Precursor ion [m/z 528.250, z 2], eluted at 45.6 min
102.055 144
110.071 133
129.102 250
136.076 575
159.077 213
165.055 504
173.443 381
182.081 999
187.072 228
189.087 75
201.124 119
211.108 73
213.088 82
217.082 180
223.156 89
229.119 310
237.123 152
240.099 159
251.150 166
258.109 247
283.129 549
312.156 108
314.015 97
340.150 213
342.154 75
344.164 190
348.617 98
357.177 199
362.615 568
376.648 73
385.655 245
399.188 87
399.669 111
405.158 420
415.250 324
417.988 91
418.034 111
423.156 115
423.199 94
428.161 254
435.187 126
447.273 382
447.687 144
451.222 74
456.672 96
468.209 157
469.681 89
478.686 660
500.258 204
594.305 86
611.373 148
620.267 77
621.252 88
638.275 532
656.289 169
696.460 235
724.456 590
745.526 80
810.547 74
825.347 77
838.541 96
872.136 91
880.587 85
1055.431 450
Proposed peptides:
- QEVETSVTY: 0.99
Elemental formula: C45H70N10O19; Monoisotopic mass: 1054.4819 Da; Bond coverage: 4 of 8; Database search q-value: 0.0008; Species: Homo sapiens; Observed mass: 1054.485 Da
Fragment ions:
imm E	102.055
imm Y	136.076
y1+	182.081
b2-H2O+	240.099
b2+	258.109
y2+	283.129
b3-NH3+	340.150
b3+	357.177
y4-H2O+	451.222
b4-H2O+	468.209
b6-H2O+	656.289

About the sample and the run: Sample: Homo sapiens. Digestion enzyme: none used. MS instrument: Orbitrap Fusion.